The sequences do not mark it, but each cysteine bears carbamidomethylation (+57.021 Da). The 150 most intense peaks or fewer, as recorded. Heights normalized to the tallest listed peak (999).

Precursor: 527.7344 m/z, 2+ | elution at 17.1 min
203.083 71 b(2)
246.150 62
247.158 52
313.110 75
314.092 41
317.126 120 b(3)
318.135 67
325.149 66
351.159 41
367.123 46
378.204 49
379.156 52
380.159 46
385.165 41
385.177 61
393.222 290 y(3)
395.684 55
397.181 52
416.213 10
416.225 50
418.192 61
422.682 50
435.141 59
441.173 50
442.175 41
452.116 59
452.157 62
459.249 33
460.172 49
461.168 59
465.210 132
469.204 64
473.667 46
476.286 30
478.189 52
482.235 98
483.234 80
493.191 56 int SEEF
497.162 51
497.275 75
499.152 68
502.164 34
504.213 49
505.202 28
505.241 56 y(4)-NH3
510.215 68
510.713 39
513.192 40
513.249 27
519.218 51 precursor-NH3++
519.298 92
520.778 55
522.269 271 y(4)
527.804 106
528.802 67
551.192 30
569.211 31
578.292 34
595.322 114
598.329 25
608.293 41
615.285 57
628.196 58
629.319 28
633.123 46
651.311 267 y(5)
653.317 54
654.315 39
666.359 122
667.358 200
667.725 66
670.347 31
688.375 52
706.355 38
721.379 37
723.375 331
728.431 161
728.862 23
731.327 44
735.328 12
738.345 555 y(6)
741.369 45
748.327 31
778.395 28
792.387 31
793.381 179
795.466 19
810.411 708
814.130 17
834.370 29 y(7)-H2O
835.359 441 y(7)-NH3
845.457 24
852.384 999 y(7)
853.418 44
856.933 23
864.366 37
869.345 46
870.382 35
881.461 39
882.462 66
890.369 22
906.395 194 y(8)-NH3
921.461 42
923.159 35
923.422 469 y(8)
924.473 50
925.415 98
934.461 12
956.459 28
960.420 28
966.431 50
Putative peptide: MANSEEFAR (0.99)
Formula: C43H67N13O16S
Precursor mass error: -0.7 ppm
Matched intensity: 39%
Backbone bonds with an ion: 6 of 8
Protein: TonB-linked outer membrane protein, SusC/RagA family (SAMN05444388_10450, A0A1M5M556)
Observed mass: 1053.454 Da
Residues the ladder does not order: F7-R9
Apparently also in the isolation window: DGASGAIYGSR, 2+, precursor 527.25. Ions: y(4) 482.235, y(5) 595.322, y(6) 666.359, y(7) 723.375, b(8) 735.328, y(8) 810.411

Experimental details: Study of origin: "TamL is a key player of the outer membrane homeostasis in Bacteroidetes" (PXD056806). Organism: Flavobacterium johnsoniae. Sample details: medium: CYE medium. For digestion, trypsin was used. Mass spectrometer used: timsTOF Pro.